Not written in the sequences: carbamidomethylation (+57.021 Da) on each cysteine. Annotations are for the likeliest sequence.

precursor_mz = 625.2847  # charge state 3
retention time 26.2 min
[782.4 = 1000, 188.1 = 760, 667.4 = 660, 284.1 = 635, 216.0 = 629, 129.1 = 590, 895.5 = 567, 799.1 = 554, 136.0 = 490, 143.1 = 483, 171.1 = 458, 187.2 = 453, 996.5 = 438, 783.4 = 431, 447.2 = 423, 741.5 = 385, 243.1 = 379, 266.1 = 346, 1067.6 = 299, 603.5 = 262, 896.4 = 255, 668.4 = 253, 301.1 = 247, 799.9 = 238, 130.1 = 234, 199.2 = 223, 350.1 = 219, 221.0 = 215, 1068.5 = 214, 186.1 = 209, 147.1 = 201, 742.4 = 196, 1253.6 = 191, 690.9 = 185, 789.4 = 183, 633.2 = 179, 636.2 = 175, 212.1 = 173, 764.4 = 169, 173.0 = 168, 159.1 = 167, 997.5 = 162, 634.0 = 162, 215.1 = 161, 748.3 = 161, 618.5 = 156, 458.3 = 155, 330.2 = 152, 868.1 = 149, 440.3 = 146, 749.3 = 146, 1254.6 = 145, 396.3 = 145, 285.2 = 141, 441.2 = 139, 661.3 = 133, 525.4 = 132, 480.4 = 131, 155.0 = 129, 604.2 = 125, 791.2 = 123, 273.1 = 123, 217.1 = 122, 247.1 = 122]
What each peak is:
147.1 → y1
284.1 → y2
447.2 → y3
667.4 → y5
782.4 → y6
895.5 → y7
996.5 → y8
1067.6 → y9
1253.6 → y11
216.0 → b2
273.1 → b3
330.2 → b4
458.3 → b5
633.2 → b13(2+)
129.1 → y1-H2O
266.1 → y2-H2O
525.4 → y9-H2O(2+)
199.2 → b2-NH3
661.3 → b7-NH3
188.1 → a2
604.2 → b12(2+) or b6-NH3
136.0 → imm. Y
668.4 → y5 M+1
783.4 → y6 M+1
896.4 → y7 M+1
997.5 → y8 M+1
1068.5 → y9 M+1
1254.6 → y11 M+1
ID: NTGGQYGEATIDGYYHK
Posterior probability: 0.99
Modified residues: none; Error: +2.4 ppm; Intensity explained: 56%; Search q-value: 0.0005; Observed mass: 1872.832 Da; Stretches of unproven order: N1-T2, G7-E8

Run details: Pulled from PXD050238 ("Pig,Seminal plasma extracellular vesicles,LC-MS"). This one is from Sus scrofa domesticus. Proteolysis: trypsin. These are HCD spectra acquired on Orbitrap Fusion. Low-resolution MS/MS; allow 0.5 m/z on fragment masses.